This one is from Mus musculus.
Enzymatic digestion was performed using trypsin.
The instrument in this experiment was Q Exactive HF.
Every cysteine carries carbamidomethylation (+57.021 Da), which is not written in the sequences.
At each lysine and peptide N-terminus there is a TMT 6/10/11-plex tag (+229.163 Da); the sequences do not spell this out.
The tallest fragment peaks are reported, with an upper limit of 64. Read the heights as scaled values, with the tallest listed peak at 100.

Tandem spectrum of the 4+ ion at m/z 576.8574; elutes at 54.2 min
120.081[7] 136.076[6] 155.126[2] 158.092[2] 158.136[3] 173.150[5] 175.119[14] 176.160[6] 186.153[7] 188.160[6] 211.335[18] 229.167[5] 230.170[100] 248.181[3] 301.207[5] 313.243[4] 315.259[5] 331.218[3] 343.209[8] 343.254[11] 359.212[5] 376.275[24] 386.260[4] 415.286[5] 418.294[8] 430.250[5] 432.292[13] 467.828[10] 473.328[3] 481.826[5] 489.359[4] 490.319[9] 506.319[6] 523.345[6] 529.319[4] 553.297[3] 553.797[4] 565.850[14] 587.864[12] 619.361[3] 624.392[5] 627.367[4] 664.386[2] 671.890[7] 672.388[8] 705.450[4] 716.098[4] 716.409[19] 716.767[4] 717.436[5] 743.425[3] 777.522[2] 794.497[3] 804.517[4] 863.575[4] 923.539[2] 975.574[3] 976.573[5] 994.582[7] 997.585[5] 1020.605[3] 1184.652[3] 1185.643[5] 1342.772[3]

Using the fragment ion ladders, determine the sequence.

Neutral mass 2303.400 Da (precursor m/z 576.8574, 4+).

y series from the C-terminal end, starting value H2O + H+ (19.018):
y1 376.275: +357.257 = K(+229.16)
y2 490.319: +114.044 = N
y3 619.361: +129.042 = E
y4 716.409: +97.048 = P
y? 1342.772: +626.363 = an unassigned stretch
Delta mass, final y ion to intact peptide (MH+): 961.64 = an unassigned stretch

b fragments, read from the N-terminus, starting with one proton (1.007):
b1 343.254: +342.247 = L/I with the terminal +229.16
b2 506.319: +163.065 = Y
b3 863.575: +357.256 = K(+229.16)

Given the precursor mass, the b ion at 863.575 and the y ion at 1342.772 break bonds that are 99.07 apart: V

Together the steps give LYKV<gap 626.363>PENK, with each open stretch written as its mass. L = Leu or Ile.

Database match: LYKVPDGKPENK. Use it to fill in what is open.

626.363 Da is PDGK(+229.16), whose residues add up to 626.359.
The peptide's calculated mass is 2303.402 Da.

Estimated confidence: 99%
Peaks accounted for: y1 = 376.275 | y2 = 490.319 | y3 = 619.361 | y4 = 716.409 | y6++ = 565.850 | y8 = 1342.772 | y8++ = 671.890 | b1 = 343.254 | b2 = 506.319 | b3 = 863.575 | b3++ = 432.292 | b4++ = 481.826 | b6++ = 587.864 | a1 = 315.259 | internal PDGK = 627.367 | imm. Y = 136.076 | cleaved tag = 230.170 | y8++ isotope = 672.388